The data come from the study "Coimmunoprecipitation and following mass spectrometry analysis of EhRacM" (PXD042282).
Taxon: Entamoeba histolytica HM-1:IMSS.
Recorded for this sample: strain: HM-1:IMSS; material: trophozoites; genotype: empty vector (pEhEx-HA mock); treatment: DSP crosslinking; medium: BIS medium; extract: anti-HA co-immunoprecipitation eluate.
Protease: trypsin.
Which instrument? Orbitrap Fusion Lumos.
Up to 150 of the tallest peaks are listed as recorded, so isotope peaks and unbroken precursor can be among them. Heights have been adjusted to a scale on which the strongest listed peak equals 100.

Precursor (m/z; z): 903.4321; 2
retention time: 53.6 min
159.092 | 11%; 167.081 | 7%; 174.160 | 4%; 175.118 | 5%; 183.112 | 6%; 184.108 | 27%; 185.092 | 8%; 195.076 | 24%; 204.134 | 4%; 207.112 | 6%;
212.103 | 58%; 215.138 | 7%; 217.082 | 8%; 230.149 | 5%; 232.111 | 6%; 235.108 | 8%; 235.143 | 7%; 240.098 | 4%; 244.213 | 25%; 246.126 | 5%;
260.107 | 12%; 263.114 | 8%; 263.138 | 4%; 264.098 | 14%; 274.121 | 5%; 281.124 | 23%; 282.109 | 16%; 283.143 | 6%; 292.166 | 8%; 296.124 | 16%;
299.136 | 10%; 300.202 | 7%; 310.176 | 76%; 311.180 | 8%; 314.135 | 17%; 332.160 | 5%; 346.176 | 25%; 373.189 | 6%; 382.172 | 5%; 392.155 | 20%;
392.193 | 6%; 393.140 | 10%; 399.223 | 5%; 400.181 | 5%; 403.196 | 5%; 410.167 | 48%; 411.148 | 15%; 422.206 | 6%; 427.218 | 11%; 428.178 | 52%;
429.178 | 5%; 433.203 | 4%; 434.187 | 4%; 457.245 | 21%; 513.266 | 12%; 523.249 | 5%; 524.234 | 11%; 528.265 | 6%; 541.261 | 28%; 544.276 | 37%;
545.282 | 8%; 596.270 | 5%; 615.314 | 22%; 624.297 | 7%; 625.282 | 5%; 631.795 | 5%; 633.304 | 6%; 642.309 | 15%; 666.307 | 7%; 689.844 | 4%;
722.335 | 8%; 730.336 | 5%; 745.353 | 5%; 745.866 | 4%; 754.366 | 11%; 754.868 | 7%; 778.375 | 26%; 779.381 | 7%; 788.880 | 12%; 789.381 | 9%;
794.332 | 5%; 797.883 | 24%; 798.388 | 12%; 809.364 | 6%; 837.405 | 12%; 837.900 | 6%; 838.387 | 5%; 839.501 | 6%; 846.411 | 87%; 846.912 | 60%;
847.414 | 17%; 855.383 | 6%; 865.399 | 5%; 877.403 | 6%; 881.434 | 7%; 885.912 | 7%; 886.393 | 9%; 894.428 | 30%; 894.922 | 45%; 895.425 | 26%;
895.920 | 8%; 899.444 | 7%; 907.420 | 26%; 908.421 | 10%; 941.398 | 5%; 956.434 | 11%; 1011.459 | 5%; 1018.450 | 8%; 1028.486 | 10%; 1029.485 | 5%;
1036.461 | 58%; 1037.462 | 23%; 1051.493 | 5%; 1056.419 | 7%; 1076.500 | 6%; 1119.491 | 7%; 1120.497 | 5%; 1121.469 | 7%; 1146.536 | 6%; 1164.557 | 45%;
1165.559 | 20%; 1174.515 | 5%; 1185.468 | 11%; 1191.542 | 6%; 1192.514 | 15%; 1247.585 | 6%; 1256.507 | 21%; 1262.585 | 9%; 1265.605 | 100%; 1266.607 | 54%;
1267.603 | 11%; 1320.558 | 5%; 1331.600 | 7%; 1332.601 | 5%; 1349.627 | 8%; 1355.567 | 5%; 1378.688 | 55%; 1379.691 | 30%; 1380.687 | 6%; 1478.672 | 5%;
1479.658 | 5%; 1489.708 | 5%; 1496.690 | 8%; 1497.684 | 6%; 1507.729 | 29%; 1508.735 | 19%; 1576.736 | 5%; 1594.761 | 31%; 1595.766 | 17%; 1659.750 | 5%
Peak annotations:
310.176 → y2 +YK
457.245 → y3 +F
544.276 → y4 +S
615.314 → y5 +A
778.375 → y6 +Y
907.420 → y7 +E
1036.461 → y8 +E
1164.557 → y9 +K
1265.605 → y10 +T
633.304 → y10++
1378.688 → y11 +I
689.844 → y11++
1507.729 → y12 +E
754.366 → y12++
1594.761 → y13 +S
797.883 → y13++
846.411 → y14++ +P
212.103 → b2 +NP
299.136 → b3 +S
428.178 → b4 +E
541.261 → b5 +I
642.309 → b6 +T
899.444 → b8 +KE
1028.486 → b9 +E
1191.542 → b10 +Y
1262.585 → b11 +A
631.795 → b11++
1349.627 → b12 +S
1496.690 → b13 +F
1659.750 → b14 +Y
292.166 → y2-H2O
1018.450 → y8-H2O
1146.536 → y9-H2O
1247.585 → y10-H2O
1489.708 → y12-H2O
788.880 → y13-H2O++
837.405 → y14-H2O++
195.076 → b2-NH3
281.124 → b3-H2O
282.109 → b3-NH3
410.167 → b4-H2O
411.148 → b4-NH3
523.249 → b5-H2O
524.234 → b5-NH3
624.297 → b6-H2O
625.282 → b6-NH3
881.434 → b8-H2O
1011.459 → b9-NH3
1174.515 → b10-NH3
1331.600 → b12-H2O
666.307 → b12-H2O++
1478.672 → b13-H2O
184.108 → a2
400.181 → a4
513.266 → a5
894.428 → parent-H2O++
894.922 → parent-NH3++
167.081 → int. PS-H2O
185.092 → int. PS
207.112 → int. YA-CO
215.138 → int. IT
217.082 → int. SE
230.149 → int. TK
235.108 → int. YA
296.124 → int. PSE-H2O
314.135 → int. PSE
427.218 → int. PSEI
528.265 → int. PSEIT
311.180 → y2 13C
429.178 → b4 13C
545.282 → y4 13C
754.868 → y12++ 13C
779.381 → y6 13C
789.381 → y13-H2O++ 13C
798.388 → y13++ 13C
837.900 → y14-H2O++ 13C
846.912 → y14++ 13C
847.414 → y14++ 13C2
895.425 → parent-NH3++ 13C
895.920 → parent-NH3++ 13C2
908.421 → y7 13C
1029.485 → b9 13C
1037.462 → y8 13C
1165.559 → y9 13C
1266.607 → y10 13C
1267.603 → y10 13C2
1332.601 → b12-H2O 13C
1379.691 → y11 13C
1380.687 → y11 13C2
1497.684 → b13 13C
1508.735 → y12 13C
1595.766 → y13 13C
Plausible peptides:
1. NPSEITKEEYASFYK: 99%
Chemical formula: C82H120N18O28
Precursor mass error: -1.3 ppm
Bonds covered: 14 of 14
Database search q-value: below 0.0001
Neutral mass: 1804.850 Da
Residues whose order the peaks leave open: none